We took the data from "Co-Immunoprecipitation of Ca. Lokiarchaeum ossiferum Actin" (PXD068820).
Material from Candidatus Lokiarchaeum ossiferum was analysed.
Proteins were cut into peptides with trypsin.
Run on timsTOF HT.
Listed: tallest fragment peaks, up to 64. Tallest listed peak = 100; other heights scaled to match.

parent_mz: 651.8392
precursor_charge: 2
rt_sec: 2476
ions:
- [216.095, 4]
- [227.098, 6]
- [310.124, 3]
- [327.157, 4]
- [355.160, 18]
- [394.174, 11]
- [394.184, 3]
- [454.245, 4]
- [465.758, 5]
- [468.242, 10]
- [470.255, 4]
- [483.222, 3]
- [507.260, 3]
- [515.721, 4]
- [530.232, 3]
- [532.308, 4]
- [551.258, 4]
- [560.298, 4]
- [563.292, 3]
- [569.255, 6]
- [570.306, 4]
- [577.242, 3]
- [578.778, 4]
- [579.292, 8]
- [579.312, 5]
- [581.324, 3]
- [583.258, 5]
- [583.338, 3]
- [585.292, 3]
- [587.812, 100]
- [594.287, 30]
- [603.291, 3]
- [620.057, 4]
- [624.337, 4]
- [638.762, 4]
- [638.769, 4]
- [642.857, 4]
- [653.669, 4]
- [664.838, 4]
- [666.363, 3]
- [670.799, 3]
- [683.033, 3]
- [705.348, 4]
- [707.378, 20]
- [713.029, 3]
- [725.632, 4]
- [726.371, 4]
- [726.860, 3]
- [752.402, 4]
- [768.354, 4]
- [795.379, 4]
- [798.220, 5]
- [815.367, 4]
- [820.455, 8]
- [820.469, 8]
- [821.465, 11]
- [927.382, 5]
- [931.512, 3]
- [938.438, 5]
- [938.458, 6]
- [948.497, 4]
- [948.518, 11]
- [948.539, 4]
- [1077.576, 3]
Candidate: GAPEQLLSIC[Carbamidomethyl]SK
Assignment confidence: secure
Alternative assignments: n/a
Calculated mass: 1301.6649 Da
Mass error: -0.8 ppm
Backbone bonds with an ion: 8 of 11
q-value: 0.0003
Source protein: Potassium-transporting ATPase ATP-binding subunit (NEF87_001458, A0ABY6HNT4)
Protein positions: 472-483
Order not shown by the fragments: G1-A2, C10-K12
Ion assignments:
355.160  b4
394.174  y3
465.758  y8-18(2+)
468.242  internal PEQL
483.222  b5
507.260  y4
579.292  y10-17(2+)
587.812  y10(2+)
594.287  y5
707.378  y6
820.455  y7
948.518  y8
1077.576  y9